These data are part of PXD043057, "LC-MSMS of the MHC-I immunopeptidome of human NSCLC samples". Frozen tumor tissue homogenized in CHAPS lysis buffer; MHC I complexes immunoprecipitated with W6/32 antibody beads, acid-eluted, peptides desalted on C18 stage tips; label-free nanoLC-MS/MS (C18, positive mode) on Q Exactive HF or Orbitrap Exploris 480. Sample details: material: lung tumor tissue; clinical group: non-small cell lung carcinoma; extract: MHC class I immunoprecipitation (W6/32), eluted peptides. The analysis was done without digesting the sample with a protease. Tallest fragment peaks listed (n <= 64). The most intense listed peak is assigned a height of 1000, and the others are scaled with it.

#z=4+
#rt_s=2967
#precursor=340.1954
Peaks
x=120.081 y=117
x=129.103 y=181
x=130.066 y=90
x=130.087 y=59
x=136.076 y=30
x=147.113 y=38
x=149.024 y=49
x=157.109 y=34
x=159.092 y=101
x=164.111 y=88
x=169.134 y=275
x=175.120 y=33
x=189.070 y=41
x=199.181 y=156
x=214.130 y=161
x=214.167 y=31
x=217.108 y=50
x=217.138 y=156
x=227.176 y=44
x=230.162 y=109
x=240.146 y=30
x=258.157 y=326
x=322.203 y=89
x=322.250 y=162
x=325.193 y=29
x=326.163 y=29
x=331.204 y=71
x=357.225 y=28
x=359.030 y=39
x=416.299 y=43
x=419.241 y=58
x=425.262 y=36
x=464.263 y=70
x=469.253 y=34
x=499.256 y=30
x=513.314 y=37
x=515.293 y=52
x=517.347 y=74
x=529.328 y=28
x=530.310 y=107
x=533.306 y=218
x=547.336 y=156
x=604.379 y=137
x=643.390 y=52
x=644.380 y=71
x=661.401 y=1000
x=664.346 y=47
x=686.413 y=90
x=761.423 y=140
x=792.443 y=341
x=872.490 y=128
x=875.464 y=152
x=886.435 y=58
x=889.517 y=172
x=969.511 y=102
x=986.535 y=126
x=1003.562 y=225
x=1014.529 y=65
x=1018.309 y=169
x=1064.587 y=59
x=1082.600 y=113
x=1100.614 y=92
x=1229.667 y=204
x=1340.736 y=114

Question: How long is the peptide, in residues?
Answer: The peptide is 10 residues long.

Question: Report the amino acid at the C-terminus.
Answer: Lysine, written K.

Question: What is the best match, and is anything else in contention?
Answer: RTPNWRPRFK
Match probability: 0.99
Could also be: none found

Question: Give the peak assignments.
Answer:
258.157	b2
1003.562	y7
129.103	y1-H2O
889.517	y6
547.336	y4
872.490	y6-NH3
986.535	y7-NH3
120.081	immonium F
230.162	a2
530.310	y4-NH3
159.092	immonium W
1100.614	y8
686.413	y5-NH3
130.087	y1-NH3
1064.587	b8
147.113	y1
469.253	b4
240.146	b2-H2O
529.328	y4-H2O
Likely interfering peptide: ILMGSTLRK, charge 3, m/z 340.21; its peaks: b2 227.176, y3 416.299, y4 517.347, y5 604.379, y6 661.401, y7 792.443